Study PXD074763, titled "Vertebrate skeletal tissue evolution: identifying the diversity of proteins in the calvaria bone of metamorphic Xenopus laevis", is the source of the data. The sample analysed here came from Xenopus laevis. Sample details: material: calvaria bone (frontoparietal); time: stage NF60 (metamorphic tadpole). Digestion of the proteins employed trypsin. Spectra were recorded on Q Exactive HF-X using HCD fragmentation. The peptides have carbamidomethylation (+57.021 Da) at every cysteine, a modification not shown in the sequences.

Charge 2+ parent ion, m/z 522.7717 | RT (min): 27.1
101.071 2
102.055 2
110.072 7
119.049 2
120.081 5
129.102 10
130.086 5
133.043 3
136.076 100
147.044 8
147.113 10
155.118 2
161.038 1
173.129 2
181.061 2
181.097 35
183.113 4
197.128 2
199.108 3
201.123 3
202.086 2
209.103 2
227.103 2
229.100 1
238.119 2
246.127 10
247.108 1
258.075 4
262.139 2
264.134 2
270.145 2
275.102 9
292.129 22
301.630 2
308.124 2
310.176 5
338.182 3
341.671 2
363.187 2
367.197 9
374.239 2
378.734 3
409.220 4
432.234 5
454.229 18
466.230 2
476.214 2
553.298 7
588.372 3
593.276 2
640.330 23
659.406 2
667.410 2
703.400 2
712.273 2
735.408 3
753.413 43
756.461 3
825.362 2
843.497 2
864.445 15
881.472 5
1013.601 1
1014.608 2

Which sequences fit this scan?
YQLSVSGYK
Confidence: very strong

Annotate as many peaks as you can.
136.076 Imm-Y
753.413 y_7
640.330 y_6
292.129 b_2
454.229 y_4
864.445 y_8-NH3
129.102 y_1-H2O
147.113 y_1
275.102 b_2-NH3
367.197 y_3
553.298 y_5
432.234 y_8-H2O++
310.176 y_2
881.472 y_8
130.086 y_1-NH3
183.113 int. LS-H2O
201.123 int. LS
735.408 y_7-H2O
173.129 int. LS-CO
264.134 a_2
101.071 Imm-Q
308.124 int. SGY

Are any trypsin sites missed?
Count: 0.